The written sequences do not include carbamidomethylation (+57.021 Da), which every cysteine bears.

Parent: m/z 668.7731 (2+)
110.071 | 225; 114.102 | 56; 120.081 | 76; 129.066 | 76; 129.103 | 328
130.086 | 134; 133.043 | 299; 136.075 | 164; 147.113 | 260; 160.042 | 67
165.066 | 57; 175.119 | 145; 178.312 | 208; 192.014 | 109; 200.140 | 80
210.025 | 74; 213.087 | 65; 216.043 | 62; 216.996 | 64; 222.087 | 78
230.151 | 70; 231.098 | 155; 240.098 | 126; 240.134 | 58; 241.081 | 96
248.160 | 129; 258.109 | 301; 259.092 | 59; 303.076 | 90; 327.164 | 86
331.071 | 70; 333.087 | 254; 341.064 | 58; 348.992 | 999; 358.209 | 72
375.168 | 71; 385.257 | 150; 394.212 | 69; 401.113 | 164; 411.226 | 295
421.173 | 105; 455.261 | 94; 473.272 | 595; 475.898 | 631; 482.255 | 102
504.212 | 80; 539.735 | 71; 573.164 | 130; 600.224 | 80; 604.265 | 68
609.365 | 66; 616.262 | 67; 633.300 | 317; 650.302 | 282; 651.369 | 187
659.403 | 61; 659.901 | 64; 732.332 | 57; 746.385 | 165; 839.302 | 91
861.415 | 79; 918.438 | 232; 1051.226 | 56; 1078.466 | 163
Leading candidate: EECGDICPGTAK
Posterior probability: 0.90
Modified residues: only the fixed ones | Calculated monoisotopic mass: 1335.5435 Da | Precursor mass error: -8.9 ppm | Intensity explained: 40% | Residues whose order the peaks leave open: P8-A11
Peak identities:
m/z 473.272: y5
m/z 129.103: y1-H2O
m/z 633.300: y6
m/z 133.043: immonium C(cam)
m/z 147.113: y1
m/z 333.087: internal CGD
m/z 918.438: y9
m/z 746.385: y7
m/z 401.113: b3-H2O
m/z 1078.466: y10
m/z 231.098: a2
m/z 130.086: y1-NH3
m/z 573.164: b5-H2O
m/z 241.081: b2-H2O
m/z 455.261: y5-H2O
m/z 327.164: internal PGTA
m/z 200.140: y2-H2O
m/z 861.415: y8
m/z 358.209: y4-H2O
m/z 539.735: y10++
m/z 604.265: y11++
m/z 259.092: b2

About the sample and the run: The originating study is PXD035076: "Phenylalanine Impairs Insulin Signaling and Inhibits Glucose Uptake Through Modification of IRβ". Species of origin: Homo sapiens. Digestion: trypsin. MS instrument: Orbitrap Fusion Lumos | fragmentation: HCD.